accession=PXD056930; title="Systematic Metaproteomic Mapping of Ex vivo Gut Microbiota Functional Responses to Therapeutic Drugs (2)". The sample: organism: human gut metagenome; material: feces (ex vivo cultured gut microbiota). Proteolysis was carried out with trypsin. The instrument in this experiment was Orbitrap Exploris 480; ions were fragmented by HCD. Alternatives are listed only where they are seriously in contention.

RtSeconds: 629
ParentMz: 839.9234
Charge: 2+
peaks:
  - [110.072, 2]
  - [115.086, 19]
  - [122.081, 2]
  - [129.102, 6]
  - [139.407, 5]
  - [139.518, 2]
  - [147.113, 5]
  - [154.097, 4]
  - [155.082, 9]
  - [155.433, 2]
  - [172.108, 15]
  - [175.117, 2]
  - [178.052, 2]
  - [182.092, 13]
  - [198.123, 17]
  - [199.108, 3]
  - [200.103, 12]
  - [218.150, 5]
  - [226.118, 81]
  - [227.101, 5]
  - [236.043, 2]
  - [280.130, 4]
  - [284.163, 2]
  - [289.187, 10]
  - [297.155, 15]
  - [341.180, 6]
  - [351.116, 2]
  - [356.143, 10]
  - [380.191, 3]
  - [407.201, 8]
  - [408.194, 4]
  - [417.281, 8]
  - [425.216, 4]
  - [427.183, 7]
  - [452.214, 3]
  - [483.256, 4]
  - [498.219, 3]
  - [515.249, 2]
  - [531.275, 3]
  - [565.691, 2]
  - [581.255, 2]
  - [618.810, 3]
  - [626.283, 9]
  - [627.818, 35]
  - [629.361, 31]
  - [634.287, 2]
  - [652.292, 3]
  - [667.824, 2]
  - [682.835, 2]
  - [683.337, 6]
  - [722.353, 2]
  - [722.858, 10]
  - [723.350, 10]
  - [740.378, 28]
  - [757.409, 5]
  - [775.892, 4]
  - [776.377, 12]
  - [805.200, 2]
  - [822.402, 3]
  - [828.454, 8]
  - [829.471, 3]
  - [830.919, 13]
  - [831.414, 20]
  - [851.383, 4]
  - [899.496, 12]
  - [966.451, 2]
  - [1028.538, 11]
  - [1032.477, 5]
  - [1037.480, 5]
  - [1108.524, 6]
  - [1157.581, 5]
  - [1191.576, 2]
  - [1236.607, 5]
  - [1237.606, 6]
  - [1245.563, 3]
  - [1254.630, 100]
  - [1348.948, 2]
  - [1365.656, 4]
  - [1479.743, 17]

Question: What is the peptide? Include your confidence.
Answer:
- QAPQPEEAAQPDKAAK: near certain, 99%

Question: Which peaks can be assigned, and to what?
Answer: 129.102 = y1-H2O, 147.113 = y1, 172.108 = a2, 182.092 = b2-H2O, 198.123 = int(PQ-CO), 199.108 = int(PE-CO), 200.103 = b2, 218.150 = y2, 226.118 = int(PQ), 227.101 = int(PE), 280.130 = b3-NH3, 289.187 = y3, 297.155 = b3, 341.180 = int(PDK), 356.143 = int(PEE), 407.201 = b4-H2O, 417.281 = y4, 425.216 = b4, 427.183 = int(PEEA), 452.214 = int(PQPE), 483.256 = int(PDKAA), 498.219 = int(PEEAA), 581.255 = int(PQPEE), 618.810 = y12-H2O++, 627.818 = y12++, 629.361 = y6, 634.287 = b6-NH3, 652.292 = int(PQPEEA), 682.835 = y13-H2O++, 683.337 = y13-NH3++, 722.353 = b14-H2O++, 740.378 = y14++, 775.892 = y15++, 828.454 = y8, 830.919 = prec-H2O++, 831.414 = prec-NH3++, 851.383 = b8, 899.496 = y9, 1028.538 = y10, 1032.477 = b10-H2O, 1157.581 = y11, 1236.607 = y12-H2O, 1237.606 = y12-NH3, 1254.630 = y12, 1365.656 = y13-NH3, 1479.743 = y14

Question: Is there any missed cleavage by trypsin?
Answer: 1 (after K13).